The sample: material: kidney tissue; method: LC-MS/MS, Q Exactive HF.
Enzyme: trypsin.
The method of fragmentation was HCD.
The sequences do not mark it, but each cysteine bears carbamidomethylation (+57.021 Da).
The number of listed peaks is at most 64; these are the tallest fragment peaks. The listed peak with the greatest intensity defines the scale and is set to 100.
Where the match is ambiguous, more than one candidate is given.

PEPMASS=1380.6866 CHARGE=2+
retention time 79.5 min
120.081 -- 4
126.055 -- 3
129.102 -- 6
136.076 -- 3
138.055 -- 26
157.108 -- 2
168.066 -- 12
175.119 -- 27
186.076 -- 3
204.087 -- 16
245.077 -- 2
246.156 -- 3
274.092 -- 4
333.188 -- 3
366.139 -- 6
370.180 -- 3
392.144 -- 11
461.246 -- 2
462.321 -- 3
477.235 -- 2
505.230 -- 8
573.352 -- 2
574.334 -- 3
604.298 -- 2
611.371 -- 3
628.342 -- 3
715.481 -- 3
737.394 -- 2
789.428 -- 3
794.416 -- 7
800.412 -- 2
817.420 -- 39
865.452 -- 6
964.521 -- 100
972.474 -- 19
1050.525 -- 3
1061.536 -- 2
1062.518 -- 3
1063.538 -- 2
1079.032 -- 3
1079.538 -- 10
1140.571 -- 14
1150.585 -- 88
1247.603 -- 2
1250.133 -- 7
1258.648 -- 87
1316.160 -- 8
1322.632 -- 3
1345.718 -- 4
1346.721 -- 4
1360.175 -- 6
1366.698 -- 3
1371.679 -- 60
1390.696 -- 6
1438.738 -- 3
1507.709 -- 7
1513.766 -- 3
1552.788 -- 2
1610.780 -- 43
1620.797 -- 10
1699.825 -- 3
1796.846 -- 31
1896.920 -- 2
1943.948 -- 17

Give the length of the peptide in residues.
26 residues.

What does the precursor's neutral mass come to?
Neutral mass: 2759.359 Da; formula: (m/z − 1.00728) × 2.

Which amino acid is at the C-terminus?
R (arginine).

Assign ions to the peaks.
m/z 175.119: y1
m/z 246.156: y2
m/z 333.188: y3
m/z 461.246: y4
m/z 574.334: y5
m/z 737.394: y6
m/z 794.416: y7
m/z 865.452: y8
m/z 964.521: y9
m/z 1079.538: y10
m/z 1150.585: y11
m/z 1322.632: y13
m/z 1507.709: y15
m/z 1620.797: y16
m/z 1943.948: y19
m/z 972.474: y19++
m/z 1050.525: y20++
m/z 1079.032: y21++
m/z 1258.648: y24++
m/z 1316.160: y25++
m/z 245.077: b2
m/z 392.144: b3
m/z 505.230: b4
m/z 604.298: b5
m/z 817.420: b7
m/z 1140.571: b10
m/z 1438.738: b13
m/z 1610.780: b15
m/z 1796.846: b17
m/z 157.108: y1-H2O
m/z 1061.536: y10-H2O
m/z 1062.518: y10-NH3
m/z 1247.603: y12-H2O
m/z 1250.133: y24-NH3++
m/z 477.235: a4
m/z 789.428: a7
m/z 1371.679: precursor-H2O++
m/z 120.081: immonium F
m/z 136.076: immonium Y

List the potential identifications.
EDFLVGRPPELGQGDADVAGYLQSAR (99%)

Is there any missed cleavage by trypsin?
Count: 0.